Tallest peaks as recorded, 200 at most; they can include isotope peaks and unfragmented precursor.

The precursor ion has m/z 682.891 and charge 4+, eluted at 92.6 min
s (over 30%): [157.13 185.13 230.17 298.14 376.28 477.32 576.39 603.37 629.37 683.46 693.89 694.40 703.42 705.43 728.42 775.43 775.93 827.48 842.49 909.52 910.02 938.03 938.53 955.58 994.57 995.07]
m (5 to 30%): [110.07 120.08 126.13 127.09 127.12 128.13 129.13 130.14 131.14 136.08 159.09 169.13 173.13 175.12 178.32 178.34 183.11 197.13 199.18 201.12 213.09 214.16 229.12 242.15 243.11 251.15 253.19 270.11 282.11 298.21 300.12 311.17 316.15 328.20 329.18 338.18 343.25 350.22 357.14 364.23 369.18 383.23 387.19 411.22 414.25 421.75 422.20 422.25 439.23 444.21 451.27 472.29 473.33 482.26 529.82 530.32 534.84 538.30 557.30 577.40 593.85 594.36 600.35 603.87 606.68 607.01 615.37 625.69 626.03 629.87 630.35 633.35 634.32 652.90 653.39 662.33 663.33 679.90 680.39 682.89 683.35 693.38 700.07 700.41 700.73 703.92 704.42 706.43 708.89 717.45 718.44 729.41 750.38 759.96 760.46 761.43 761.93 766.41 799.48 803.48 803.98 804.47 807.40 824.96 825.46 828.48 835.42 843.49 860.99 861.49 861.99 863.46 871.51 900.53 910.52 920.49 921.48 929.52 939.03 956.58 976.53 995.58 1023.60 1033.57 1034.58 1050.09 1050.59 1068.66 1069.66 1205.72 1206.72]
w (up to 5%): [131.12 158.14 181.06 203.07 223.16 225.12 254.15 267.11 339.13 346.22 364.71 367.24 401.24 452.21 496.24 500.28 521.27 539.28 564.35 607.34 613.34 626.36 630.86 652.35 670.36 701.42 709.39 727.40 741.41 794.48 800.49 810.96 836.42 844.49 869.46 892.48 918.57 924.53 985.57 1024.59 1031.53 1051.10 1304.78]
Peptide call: ALLDSLQLGPDSLTVHLIHEVTK[TMT6plex], probability 0.99
Mods: a TMT 6/10/11-plex tag on K23; Monoisotopic mass: 2727.5374 Da; Explained intensity: 58%; Bond coverage: 19 of 22; Source protein: Neutral alpha-glucosidase AB (GANAB, Q14697); Residues: 62-84; Organism: Homo sapiens
Assigned peaks: 376.28 = y1, 477.32 = y2, 576.39 = y3, 705.43 = y4, 842.49 = y5, 421.75 = y5++, 955.58 = y6, 1068.66 = y7, 534.84 = y7++, 1205.72 = y8, 603.37 = y8++, 1304.78 = y9, 652.90 = y9++, 703.42 = y10++, 759.96 = y11++, 803.48 = y12++, 860.99 = y13++, 909.52 = y14++, 606.68 = y14+++, 938.03 = y15++, 625.69 = y15+++, 994.57 = y16++, 185.13 = b2, 298.21 = b3, 500.28 = b5, 741.41 = b7, 794.48 = y12-H2O++, 929.52 = y15-NH3++, 985.57 = y16-H2O++, 1050.09 = y17-NH3++, 482.26 = b5-H2O, 157.13 = a2, 682.89 = parent++++, 173.13 = internal-SL-CO, 183.11 = internal-SL-H2O, 201.12 = internal-SL, 203.07 = internal-DS, 213.09 = internal-PD, 214.16 = internal-LQ-CO, 223.16 = internal-HL-CO, 229.12 = internal-LD, 242.15 = internal-LQ, 251.15 = internal-HL, 267.11 = internal-HE, 270.11 = internal-GPD, 282.11 = internal-PDS-H2O, 298.14 = internal-LDS-H2O, 300.12 = internal-PDS, 311.17 = internal-SLQ-H2O, 316.15 = internal-LDS, 329.18 = internal-SLQ, 338.18 = internal-TVH, 350.22 = internal-VHL, 357.14 = internal-GPDS, 364.23 = internal-HLI, 401.24 = internal-SLTV, 444.21 = internal-DSLQ, 451.27 = internal-LTVH, 110.07 = imm. H, 230.17 = tag ion, 126.13 = tag reporter, 127.12 = tag reporter, 128.13 = tag reporter, 129.13 = tag reporter, 130.14 = tag reporter, 131.14 = tag reporter, 158.14 = a2 isotope, 422.25 = y5++ isotope, 577.40 = y3 isotope, 603.87 = y8++ isotope, 607.01 = y14+++ isotope, 626.03 = y15+++ isotope, 626.36 = y15+++ 2nd isotope, 703.92 = y10++ isotope, 704.42 = y10++ 2nd isotope, 706.43 = y4 isotope, 760.46 = y11++ isotope, 803.98 = y12++ isotope, 843.49 = y5 isotope, 844.49 = y5 2nd isotope, 861.49 = y13++ isotope, 861.99 = y13++ 2nd isotope, 910.02 = y14++ isotope, 910.52 = y14++ 2nd isotope, 938.53 = y15++ isotope, 939.03 = y15++ 2nd isotope, 956.58 = y6 isotope, 995.07 = y16++ isotope, 995.58 = y16++ 2nd isotope, 1050.59 = y17-NH3++ isotope, 1069.66 = y7 isotope, 1206.72 = y8 isotope

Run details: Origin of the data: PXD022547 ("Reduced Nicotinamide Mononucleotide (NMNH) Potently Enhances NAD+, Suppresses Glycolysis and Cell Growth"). Source species: Homo sapiens. Sample conditions: material: cultured cells. Digestion: trypsin. Fragmentation was carried out by HCD, with Orbitrap Fusion Lumos as the instrument.